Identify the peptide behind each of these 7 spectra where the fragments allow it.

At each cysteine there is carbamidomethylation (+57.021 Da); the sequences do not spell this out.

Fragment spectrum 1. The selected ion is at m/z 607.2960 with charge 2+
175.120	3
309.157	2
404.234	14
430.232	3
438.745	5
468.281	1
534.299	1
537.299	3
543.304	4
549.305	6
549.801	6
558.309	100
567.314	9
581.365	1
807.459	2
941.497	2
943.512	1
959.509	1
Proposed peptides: no reliable match

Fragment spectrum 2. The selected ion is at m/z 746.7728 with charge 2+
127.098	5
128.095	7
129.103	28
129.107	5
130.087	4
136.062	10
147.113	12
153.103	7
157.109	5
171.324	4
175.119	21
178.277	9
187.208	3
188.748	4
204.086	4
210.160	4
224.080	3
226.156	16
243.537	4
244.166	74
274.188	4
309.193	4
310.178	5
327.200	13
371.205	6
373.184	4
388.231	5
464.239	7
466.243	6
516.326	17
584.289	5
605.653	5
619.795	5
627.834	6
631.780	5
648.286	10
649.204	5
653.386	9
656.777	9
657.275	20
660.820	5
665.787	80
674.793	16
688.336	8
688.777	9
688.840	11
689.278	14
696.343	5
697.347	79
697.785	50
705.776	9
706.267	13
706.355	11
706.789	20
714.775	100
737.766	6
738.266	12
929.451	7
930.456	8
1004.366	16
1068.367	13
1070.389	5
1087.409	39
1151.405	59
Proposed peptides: not identified

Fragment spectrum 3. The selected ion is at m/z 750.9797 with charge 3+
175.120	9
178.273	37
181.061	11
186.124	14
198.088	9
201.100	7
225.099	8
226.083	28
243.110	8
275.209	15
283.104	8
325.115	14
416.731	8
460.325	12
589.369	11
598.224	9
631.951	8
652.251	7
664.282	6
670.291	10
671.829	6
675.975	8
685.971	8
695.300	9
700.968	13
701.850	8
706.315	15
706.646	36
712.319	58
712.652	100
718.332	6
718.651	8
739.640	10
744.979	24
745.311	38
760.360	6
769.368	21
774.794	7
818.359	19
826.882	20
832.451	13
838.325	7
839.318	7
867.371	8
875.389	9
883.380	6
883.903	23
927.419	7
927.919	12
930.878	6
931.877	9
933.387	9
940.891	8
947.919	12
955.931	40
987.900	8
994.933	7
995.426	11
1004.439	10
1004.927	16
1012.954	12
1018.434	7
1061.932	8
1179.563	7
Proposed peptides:
- QNGSNDSDRYS[Phospho]DNEEGKKK, 55%
- QNGSNDS[Phospho]DRYSDNEEGKKK, 45%
Peak identities (first sequence): 275.209 = y2, 460.325 = y4, 589.369 = y5, 832.451 = y7, 416.731 = y7^2+, 818.359 = y13^2+, 1004.927 = y17^2+, 670.291 = y17^3+, 1061.932 = y18^2+, 243.110 = b2, 1179.563 = y10-H3PO4, 769.368 = y13-H3PO4^2+, 826.882 = y14-H3PO4^2+, 883.903 = y15-H3PO4^2+, 927.419 = y16-H3PO4^2+, 955.931 = y17-H3PO4^2+, 1012.954 = y18-H3PO4^2+, 225.099 = b2-H2O, 226.083 = b2-NH3, 283.104 = b3-NH3, 598.224 = b6-H2O, 744.979 = p-H2O^3+, 745.311 = p-NH3^3+, 186.124 = int(GK), 927.919 = y16-H3PO4^2+ isotope

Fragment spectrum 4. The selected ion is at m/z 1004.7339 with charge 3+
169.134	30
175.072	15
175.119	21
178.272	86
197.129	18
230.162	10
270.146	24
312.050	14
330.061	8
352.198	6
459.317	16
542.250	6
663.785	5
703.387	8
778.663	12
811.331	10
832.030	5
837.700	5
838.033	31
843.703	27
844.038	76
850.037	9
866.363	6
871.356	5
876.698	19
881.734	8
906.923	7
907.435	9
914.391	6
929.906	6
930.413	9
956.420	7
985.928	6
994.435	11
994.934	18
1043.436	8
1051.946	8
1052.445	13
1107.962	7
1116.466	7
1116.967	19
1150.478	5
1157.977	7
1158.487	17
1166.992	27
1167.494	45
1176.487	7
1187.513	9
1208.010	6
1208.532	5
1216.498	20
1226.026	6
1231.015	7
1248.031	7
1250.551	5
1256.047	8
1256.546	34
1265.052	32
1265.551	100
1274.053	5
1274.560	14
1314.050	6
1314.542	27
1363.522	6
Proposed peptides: no peptide assigned

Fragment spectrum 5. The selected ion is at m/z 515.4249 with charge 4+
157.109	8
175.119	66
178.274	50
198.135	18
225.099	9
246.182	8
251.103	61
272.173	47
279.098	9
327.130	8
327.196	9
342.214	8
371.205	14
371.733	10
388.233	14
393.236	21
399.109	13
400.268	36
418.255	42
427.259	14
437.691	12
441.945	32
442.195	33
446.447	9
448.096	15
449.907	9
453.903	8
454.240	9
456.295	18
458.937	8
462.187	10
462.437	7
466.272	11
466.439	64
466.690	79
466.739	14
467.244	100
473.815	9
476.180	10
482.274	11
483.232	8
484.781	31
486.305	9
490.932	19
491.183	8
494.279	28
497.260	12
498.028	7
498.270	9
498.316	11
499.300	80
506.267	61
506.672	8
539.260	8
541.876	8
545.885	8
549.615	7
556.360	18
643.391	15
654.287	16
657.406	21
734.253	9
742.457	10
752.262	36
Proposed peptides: unknown

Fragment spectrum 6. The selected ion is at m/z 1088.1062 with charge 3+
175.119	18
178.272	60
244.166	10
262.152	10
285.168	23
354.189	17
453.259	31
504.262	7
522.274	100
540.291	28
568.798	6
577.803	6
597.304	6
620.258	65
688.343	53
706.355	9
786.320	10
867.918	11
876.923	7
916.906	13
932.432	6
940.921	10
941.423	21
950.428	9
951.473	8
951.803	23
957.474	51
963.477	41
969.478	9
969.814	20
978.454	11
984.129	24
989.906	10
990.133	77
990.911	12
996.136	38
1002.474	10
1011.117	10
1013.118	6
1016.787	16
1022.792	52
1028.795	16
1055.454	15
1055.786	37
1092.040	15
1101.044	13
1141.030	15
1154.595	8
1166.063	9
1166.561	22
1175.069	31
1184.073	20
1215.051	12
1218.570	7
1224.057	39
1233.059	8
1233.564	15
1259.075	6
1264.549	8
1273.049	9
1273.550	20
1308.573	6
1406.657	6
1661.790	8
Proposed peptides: no confident match

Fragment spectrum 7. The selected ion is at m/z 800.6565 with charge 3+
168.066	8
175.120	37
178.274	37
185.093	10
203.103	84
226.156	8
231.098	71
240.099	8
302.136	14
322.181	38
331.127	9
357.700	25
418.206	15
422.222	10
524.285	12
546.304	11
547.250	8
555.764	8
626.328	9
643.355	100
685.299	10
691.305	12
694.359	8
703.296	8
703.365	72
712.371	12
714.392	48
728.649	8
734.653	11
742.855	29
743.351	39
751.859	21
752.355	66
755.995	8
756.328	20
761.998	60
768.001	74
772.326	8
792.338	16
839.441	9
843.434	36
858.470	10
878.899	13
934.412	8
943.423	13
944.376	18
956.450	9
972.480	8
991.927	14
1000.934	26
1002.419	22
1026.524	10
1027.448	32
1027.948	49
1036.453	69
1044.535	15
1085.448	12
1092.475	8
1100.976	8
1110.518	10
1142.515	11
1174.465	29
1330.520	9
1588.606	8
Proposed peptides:
- TEADEDRGQGDS[Phospho]SEEAPKQDR, 60%
- TEADEDRGQGDSS[Phospho]EEAPKQDR, 40%
Peak identities (first sequence): 175.120 = y1, 418.206 = y3, 546.304 = y4, 643.355 = y5, 322.181 = y5^2+, 714.392 = y6, 357.700 = y6^2+, 843.434 = y7, 422.222 = y7^2+, 972.480 = y8, 1085.448 = y19^2+, 231.098 = b2, 302.136 = b3, 1002.419 = b9, 1174.465 = b11, 626.328 = y5-NH3, 878.899 = y16-H3PO4^2+, 943.423 = y17-H3PO4^2+, 1000.934 = y18-H3PO4^2+, 1036.453 = y19-H3PO4^2+, 1100.976 = y20-H3PO4^2+, 1330.520 = b13-H3PO4, 1588.606 = b15-H3PO4, 203.103 = a2, 768.001 = p-H3PO4^3+, 226.156 = int(PK)

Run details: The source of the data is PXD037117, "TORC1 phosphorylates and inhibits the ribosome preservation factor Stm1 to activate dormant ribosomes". Organisms in this study: Saccharomyces cerevisiae and Homo sapiens. The instrument in this experiment was Orbitrap Fusion Lumos.